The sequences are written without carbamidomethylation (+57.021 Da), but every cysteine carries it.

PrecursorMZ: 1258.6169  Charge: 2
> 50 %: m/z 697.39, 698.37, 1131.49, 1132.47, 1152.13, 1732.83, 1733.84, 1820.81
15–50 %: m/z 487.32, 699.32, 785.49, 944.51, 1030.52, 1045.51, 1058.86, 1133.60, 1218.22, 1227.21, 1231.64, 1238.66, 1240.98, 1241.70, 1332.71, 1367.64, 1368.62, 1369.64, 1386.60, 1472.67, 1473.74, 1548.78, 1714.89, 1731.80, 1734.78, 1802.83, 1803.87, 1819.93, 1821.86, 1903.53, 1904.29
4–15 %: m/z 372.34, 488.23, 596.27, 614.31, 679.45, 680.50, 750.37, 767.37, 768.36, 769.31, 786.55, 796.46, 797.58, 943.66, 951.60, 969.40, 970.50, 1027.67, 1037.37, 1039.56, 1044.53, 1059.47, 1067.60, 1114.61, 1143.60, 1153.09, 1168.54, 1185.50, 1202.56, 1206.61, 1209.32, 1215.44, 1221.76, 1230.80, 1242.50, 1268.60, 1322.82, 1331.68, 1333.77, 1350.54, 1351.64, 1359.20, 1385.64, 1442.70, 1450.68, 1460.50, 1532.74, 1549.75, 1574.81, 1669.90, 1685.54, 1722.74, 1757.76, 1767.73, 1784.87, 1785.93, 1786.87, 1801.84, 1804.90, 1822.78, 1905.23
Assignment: LTWGGVGNPSSETVSTM[Oxidation]VPLN[Deamidated]GAPK (confidence 0.95)
Mods: oxidation on M17 and deamidation on N21; Molecular formula: C109H174N28O38S; Monoisotopic mass: 2515.2265 Da; Mass error: -2.9 ppm; Backbone bonds with an ion: 13 of 24; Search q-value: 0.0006
Fragment matches: [(372.34, "y4"), (487.32, "y5"), (697.39, "y7"), (796.46, "y8"), (943.66, "y9"), (1044.53, "y10"), (1131.49, "y11"), (1230.80, "y12"), (1331.68, "y13"), (1731.80, "y17"), (1058.86, "y22++"), (614.31, "b6"), (785.49, "b8"), (969.40, "b10"), (1185.50, "b12"), (1385.64, "b14"), (1472.67, "b15"), (1819.93, "b18"), (679.45, "y7-H2O"), (1027.67, "y10-NH3"), (1114.61, "y11-NH3"), (1442.70, "y14-H2O"), (1714.89, "y17-NH3"), (596.27, "b6-H2O"), (767.37, "b8-H2O"), (768.36, "b8-NH3"), (951.60, "b10-H2O"), (1039.56, "b11-NH3"), (1168.54, "b12-NH3"), (1268.60, "b13-H2O"), (1367.64, "b14-H2O"), (1368.62, "b14-NH3"), (1801.84, "b18-H2O"), (1802.83, "b18-NH3"), (488.23, "y5 M+1"), (786.55, "b8 M+1"), (797.58, "y8 M+1"), (1369.64, "b14-NH3 M+1"), (1803.87, "b18-NH3 M+1")]

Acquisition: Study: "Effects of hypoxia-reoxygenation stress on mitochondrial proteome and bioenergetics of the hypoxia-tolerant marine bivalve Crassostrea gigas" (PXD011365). Organism of origin: Magallana gigas. The sample: material: gill mitochondria; extract: phosphoprotein-enriched mitochondrial proteins. The digesting enzyme was trypsin. Peptide fragmentation: CID. Fragment masses are of low resolution, good to about 0.5 m/z.